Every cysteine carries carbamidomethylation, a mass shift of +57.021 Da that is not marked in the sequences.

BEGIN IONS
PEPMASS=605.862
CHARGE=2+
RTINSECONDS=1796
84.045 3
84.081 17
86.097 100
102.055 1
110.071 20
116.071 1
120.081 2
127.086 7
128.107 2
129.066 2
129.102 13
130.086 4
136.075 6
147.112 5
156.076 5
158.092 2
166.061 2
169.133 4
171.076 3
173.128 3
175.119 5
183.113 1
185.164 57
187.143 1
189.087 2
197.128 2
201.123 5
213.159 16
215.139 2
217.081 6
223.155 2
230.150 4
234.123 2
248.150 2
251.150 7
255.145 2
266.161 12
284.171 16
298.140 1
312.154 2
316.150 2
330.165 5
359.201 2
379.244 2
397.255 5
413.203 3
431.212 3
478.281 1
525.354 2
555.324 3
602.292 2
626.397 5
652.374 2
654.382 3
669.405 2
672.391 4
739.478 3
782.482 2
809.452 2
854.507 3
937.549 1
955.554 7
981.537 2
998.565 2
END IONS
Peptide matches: no reliable match

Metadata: Sample organism: Vicugna pacos. Protease: trypsin. The peptide ions were fragmented by HCD; the mass spectrometer was Q Exactive.